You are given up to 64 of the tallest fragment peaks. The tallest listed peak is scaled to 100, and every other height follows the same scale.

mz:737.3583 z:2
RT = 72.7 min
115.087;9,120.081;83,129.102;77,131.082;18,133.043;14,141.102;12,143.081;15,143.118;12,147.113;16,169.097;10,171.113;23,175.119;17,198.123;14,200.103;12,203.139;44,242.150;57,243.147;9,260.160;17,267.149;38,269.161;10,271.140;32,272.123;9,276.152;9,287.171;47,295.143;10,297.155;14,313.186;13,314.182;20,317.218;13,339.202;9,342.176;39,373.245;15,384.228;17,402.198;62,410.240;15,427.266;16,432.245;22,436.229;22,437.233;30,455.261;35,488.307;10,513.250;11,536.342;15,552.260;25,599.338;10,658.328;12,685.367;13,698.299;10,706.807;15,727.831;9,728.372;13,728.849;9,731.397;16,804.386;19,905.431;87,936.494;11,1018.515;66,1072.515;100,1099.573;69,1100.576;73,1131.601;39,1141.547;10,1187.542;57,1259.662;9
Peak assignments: 147.113: y1 +K, 276.152: y2 +E, 488.307: y4 +LV, 731.397: y7 +GAD, 1072.515: y10 +PED, 1187.542: y11 +D, 658.328: y12²⁺ +K, 287.171: b2 +[+57.0215]-TK, 402.198: b3 +D, 129.102: y1-H2O, 269.161: b2-H2O, 131.082: a1, 728.849: precursor-NH3²⁺
Ranking:
#1 [+57.0215]-TKDPEDGADLVEK (70%)
#2 TK[+57.0215]DPEDGADLVEK (15%)
#3 another sequence or form (15%)

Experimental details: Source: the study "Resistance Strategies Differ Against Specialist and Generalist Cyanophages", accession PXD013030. Sample details: organism: Synechococcus; treatment: cyanophage infection. Digestion protease: trypsin. The measurements used Q Exactive as the mass spectrometer and HCD for fragmentation.